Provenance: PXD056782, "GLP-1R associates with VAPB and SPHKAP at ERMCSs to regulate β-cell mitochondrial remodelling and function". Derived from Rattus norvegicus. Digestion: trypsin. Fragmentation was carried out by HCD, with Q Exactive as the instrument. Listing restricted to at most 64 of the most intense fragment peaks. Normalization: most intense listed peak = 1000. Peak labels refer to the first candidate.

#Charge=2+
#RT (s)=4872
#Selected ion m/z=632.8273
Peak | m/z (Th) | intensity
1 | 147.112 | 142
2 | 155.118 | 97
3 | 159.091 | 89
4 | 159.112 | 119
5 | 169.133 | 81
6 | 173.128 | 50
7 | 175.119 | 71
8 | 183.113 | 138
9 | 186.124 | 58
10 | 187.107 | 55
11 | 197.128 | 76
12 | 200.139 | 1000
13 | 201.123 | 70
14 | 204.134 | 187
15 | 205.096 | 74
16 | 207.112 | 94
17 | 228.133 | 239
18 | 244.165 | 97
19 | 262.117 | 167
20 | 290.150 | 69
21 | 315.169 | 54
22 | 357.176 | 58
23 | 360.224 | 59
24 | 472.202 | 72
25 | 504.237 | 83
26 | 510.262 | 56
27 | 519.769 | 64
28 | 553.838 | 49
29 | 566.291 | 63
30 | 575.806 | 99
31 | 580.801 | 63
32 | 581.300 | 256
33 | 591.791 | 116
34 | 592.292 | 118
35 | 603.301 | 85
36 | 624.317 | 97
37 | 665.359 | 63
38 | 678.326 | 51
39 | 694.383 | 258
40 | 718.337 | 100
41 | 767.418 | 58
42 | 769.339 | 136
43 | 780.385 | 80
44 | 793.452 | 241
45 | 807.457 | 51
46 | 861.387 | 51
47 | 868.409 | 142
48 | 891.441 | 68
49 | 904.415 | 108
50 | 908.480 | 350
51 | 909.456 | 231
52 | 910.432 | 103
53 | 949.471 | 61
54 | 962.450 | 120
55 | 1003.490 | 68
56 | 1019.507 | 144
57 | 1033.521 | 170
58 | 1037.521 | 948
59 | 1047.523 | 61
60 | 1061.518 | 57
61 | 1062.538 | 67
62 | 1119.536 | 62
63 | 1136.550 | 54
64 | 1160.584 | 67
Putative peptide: unknown